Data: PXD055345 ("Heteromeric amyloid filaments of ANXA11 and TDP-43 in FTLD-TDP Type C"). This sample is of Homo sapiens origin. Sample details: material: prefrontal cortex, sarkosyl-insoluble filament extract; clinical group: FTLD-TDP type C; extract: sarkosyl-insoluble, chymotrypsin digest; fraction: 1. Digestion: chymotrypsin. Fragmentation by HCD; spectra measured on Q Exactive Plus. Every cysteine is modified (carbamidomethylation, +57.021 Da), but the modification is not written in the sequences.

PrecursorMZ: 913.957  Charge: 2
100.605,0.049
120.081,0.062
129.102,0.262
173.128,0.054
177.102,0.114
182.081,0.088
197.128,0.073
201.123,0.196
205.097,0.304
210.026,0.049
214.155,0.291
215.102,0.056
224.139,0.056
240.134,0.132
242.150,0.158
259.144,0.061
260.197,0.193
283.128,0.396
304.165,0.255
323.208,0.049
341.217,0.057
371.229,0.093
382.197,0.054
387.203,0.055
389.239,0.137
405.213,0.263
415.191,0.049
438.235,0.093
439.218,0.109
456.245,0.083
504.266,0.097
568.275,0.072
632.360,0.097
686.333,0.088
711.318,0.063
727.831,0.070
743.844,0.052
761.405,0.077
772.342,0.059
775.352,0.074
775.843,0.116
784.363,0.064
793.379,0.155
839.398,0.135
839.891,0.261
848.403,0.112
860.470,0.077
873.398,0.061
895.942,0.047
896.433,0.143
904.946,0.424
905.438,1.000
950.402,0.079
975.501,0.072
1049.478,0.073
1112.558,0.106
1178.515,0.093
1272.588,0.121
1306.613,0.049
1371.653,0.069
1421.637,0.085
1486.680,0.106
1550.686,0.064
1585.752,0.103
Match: QIVDVCHDVEKDEKL
Confidence: 0.90
Calculated mass: 1825.8880 Da | Intensity explained: 63% | Backbone bonds with an ion: 13 of 14 | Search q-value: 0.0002 | Source protein: Probable ATP-dependent RNA helicase DDX5 (DDX5, P17844) | Residues: 315-329 | Order taken from the database: Q1-I2
Identified fragments: 214.155: a2+ | 215.102: int VD | 224.139: b2-H2O+ | 242.150: b2+ | 260.197: y2+ | 323.208: b3-H2O+ | 341.217: b3+ | 371.229: y3-H2O+ | 389.239: y3+ | 438.235: b4-H2O+ | 439.218: b4-NH3+ | 456.245: b4+ | 504.266: y4+ | 632.360: y5+ | 686.333: y11++ | 711.318: b12-NH3++ | 743.844: y12++ | 761.405: y6+ | 775.352: b13-H2O++ | 775.843: b13-NH3++ | 793.379: y13++ | 839.398: b14-H2O++ | 839.891: b14-NH3++ | 848.403: b14++ | 860.470: y7+ | 904.946: precursor-H2O++ | 905.438: precursor-NH3++ | 950.402: b8-NH3+ | 975.501: y8+ | 1049.478: b9-NH3+ | 1112.558: y9+ | 1178.515: b10-NH3+ | 1272.588: y10+ | 1306.613: b11-NH3+ | 1371.653: y11+ | 1421.637: b12-NH3+ | 1486.680: y12+ | 1550.686: b13-NH3+ | 1585.752: y13+